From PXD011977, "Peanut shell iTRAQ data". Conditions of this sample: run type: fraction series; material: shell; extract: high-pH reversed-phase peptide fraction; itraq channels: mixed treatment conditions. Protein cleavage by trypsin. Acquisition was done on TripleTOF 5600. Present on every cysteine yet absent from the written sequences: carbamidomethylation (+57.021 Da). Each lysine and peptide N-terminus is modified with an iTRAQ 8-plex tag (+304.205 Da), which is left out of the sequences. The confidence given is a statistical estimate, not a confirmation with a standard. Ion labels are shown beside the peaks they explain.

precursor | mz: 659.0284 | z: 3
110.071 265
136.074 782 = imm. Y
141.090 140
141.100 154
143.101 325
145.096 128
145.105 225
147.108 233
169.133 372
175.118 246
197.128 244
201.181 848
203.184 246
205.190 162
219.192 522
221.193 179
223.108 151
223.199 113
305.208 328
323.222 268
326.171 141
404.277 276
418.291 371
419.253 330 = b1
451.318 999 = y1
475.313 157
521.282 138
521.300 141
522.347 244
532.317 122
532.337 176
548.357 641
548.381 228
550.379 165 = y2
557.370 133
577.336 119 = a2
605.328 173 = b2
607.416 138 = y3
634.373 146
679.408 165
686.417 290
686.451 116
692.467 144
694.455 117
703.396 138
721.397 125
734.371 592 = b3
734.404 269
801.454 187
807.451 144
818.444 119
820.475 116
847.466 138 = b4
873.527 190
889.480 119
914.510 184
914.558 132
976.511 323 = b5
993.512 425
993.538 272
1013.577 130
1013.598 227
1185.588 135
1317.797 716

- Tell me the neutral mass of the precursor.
  1974.063 Da, where the mass equals 3 times (m/z − 1.00728).

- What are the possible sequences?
  NWELEAAYSGVK, confident, 99%

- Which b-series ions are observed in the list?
  b1, b2, b3, b4 and b5.

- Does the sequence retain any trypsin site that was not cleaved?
  Count: 0.